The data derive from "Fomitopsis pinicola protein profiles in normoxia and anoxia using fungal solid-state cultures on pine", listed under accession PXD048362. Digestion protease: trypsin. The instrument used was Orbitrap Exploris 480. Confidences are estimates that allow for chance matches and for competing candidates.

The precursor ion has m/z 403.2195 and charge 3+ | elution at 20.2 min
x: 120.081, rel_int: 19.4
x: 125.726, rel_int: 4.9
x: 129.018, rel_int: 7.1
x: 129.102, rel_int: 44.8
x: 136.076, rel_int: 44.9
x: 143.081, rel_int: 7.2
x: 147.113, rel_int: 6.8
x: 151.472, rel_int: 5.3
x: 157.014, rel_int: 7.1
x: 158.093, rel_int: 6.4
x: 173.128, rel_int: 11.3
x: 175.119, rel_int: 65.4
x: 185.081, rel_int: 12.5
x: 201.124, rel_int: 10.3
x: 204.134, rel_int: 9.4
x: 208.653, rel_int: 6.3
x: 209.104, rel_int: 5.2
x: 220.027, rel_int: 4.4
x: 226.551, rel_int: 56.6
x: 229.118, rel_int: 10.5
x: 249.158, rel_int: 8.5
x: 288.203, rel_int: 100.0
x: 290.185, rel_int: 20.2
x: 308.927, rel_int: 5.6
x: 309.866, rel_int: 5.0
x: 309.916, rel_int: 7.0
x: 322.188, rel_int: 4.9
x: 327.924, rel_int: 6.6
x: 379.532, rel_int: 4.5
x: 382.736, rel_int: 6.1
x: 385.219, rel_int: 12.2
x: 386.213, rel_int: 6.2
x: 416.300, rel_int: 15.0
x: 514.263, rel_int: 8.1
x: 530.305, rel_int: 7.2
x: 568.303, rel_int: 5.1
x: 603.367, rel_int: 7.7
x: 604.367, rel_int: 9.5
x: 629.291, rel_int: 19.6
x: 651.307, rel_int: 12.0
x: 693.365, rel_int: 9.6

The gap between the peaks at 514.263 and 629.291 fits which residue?
The separation is 115.028, consistent with aspartate (D) at residue mass 115.027.

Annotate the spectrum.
[(136.076, "Imm-Y"), (158.093, "y1-NH3"), (175.119, "y1"), (201.124, "LD-CO internal"), (208.653, "y3 2+"), (229.118, "LD internal"), (288.203, "y2"), (290.185, "y4 2+"), (385.219, "b3"), (416.300, "y3"), (514.263, "b4"), (629.291, "b5")]

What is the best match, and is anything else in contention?
RLDEDYKLR 0.99

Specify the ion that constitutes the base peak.
m/z 288.203 represents y2, namely the last 2 residues (LR), charge 1+.

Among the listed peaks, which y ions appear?
y1, y2, y3 and y4.

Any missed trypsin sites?
Number missed: 2, directly after R1 and K7.